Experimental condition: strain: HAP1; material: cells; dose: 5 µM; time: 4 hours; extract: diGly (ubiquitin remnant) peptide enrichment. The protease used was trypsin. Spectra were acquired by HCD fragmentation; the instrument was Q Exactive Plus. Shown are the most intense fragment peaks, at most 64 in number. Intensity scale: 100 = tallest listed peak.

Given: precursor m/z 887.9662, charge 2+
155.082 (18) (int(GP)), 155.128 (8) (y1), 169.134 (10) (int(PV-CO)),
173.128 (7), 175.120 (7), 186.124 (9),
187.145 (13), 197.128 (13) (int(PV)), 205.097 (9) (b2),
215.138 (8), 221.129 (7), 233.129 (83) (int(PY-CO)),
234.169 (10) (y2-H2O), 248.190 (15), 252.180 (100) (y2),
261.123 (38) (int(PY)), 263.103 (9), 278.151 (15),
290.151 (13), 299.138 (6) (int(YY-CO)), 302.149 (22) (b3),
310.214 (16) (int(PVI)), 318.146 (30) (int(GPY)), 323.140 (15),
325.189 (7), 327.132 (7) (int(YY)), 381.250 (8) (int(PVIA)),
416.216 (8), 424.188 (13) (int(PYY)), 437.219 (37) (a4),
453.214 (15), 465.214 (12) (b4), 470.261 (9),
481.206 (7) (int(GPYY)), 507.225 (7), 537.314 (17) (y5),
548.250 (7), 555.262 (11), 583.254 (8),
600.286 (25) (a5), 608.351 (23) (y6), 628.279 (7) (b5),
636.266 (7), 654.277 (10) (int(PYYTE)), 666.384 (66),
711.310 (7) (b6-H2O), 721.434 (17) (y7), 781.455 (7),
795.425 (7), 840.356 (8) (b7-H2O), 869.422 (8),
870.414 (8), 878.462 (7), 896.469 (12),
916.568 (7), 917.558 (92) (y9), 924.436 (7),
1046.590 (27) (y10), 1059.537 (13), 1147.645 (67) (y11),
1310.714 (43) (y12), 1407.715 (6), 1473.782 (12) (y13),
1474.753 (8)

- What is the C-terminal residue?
  Lysine, symbol K.

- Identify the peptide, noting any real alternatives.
  FGPYYTEPVIAGLDPK(+8)
Confidence in the match: very high

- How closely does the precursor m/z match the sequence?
  We calculate m/z 887.9607, so the error is +6.2 ppm.

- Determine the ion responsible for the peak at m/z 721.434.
  m/z 721.434 is y7: the last 7 residues (IAGLDPK), charge 1+.

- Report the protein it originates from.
  Proteasome subunit beta type-3 (PSMB3, P49720), residues 100 to 115.